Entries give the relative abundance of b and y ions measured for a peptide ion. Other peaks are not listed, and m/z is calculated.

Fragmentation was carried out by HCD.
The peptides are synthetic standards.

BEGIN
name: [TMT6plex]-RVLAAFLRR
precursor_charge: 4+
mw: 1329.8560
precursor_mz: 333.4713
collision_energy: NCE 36
m/z  Relative  ion
166.11  20  y2 2+
175.12  999  y1
193.64  320  b1 2+
222.66  20  y3 2+
243.17  80  b2 2+
296.19  120  y4 2+
299.72  200  b3 2+
331.22  50  y2
331.71  160  y5 2+
335.23  380  b4 2+
367.23  400  y6 2+
370.75  290  b5 2+
386.27  50  b1
423.77  200  y7 2+
444.29  110  b6 2+
473.30  130  y8 2+
485.34  40  b2
591.37  60  y4
598.42  90  b3
662.41  70  y5
669.46  220  b4
733.45  50  y6
740.50  180  b5
887.57  40  b6
END

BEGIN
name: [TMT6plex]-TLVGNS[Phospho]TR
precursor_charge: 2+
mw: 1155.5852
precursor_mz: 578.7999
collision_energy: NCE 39
m/z  Relative  ion
175.12  999  y1
276.17  569  y2
331.22  430  b1
444.30  480  b2
543.37  430  b3
600.39  310  b4
714.43  350  b5
END

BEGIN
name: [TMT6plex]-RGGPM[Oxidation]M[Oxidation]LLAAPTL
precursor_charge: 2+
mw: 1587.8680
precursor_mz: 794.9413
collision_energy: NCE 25
m/z  Relative  ion
233.15  114  y2
330.20  999  y3
386.27  29  b1
401.24  171  y4
502.76  57  b7 2+
559.31  171  b8 2+
594.83  371  b9 2+
630.34  771  b10 2+
678.87  29  b11 2+
729.39  143  b12 2+
1188.64  57  b9
1259.68  143  b10
END

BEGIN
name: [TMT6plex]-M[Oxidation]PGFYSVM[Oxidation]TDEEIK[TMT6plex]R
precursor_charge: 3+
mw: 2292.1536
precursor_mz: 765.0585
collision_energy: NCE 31
m/z  Relative  ion
175.12  250  y1
323.23  166  y3 2+
377.21  666  b1
387.76  166  y4 2+
452.28  999  y5 2+
509.79  166  y6 2+
678.35  83  b4
903.55  83  y5
928.44  166  b6
958.98  916  y14 2+
1027.51  166  b7
1119.62  83  y7
END

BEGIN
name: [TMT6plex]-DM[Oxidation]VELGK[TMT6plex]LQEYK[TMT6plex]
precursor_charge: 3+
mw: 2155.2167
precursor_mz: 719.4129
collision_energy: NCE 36
m/z  Relative  ion
345.20  999  b1
376.28  719  y1
492.23  170  b2
539.34  889  y2
591.30  100  b3
624.36  200  b7 2+
633.89  160  y6 2+
662.41  430  y7 2+
668.38  599  y3
680.90  130  b8 2+
718.95  669  y8 2+
744.93  110  b9 2+
783.47  420  y9 2+
796.44  739  y4
809.45  160  b10 2+
833.00  420  y10 2+
890.98  130  b11 2+
906.52  80  y11 2+
909.52  569  y5
1323.80  130  y7
1436.89  40  y8
1780.96  310  b11
END

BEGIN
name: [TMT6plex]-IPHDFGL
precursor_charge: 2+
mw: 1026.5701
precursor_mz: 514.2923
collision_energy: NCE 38
m/z  Relative  ion
132.10  20  y1
189.12  40  y2
336.19  10  y3
343.25  400  b1
346.70  999  b4 2+
420.23  50  b5 2+
440.31  170  b2
448.75  100  b6 2+
577.37  60  b3
685.33  20  y6
692.39  60  b4
END

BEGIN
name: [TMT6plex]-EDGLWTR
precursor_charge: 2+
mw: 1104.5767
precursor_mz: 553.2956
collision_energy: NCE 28
m/z  Relative  ion
175.12  589  y1
276.17  50  y2
359.21  170  b1
462.25  40  y3
474.24  989  b2
632.35  999  y5
644.35  529  b4
747.38  160  y6
830.42  290  b5
931.47  160  b6
END

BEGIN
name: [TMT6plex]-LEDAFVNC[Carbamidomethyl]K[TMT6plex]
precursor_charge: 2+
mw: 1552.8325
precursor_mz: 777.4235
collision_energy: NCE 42
m/z  Relative  ion
343.25  360  b1
376.28  230  y1
472.30  280  b2
536.31  250  y2
587.32  999  b3
650.35  290  y3
658.36  460  b4
749.42  130  y4
805.43  350  b5
896.49  60  y5
904.50  100  b6
967.52  70  y6
1018.54  60  b7
1082.55  30  y7
1178.57  10  b8
1211.59  20  y8
END